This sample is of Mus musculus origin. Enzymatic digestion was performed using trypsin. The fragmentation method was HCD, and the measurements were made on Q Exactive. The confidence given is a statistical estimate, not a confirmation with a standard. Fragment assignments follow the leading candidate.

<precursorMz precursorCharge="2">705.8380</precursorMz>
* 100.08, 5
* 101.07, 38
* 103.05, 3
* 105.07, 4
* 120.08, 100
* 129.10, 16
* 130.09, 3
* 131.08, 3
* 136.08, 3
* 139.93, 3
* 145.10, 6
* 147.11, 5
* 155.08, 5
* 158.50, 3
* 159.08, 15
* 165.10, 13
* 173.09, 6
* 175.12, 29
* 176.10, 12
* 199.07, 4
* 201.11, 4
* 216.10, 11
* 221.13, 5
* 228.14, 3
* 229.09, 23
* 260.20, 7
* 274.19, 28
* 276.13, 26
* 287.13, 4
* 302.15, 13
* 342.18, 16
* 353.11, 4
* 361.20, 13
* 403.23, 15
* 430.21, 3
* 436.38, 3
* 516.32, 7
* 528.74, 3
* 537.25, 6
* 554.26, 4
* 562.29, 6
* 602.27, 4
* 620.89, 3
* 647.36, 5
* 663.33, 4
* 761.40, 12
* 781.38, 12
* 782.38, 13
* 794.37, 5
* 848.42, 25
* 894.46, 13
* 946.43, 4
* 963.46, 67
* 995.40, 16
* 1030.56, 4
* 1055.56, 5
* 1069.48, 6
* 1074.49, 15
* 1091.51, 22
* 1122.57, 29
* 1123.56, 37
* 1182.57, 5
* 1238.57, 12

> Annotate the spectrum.
175.12 is y1 +R; 274.19 is y2 +V; 403.23 is y3 +E; 516.32 is y4 +L; 647.36 is y5 +M; 761.40 is y6 +N; 848.42 is y7 +S; 963.46 is y8 +D; 1091.51 is y9 +Q; 1238.57 is y10 +F; 173.09 is b2 +AT; 946.43 is y8-NH3; 1074.49 is y9-NH3; 537.25 is y9-H2O^2; 155.08 is b2-H2O; 302.15 is b3-H2O; 430.21 is b4-H2O; 145.10 is a2; 276.13 is internal FQ; 101.07 is imm. Q; 120.08 is imm. F

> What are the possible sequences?
ATFQDSNMLEVR (prob. 99%)
Probably co-isolated: TGQPMINLYTDR, charge 2, m/z 704.85; its peaks: 159.08 is b2; 287.13 is b3; 554.26 is y4; 781.38 is y6; 894.46 is y7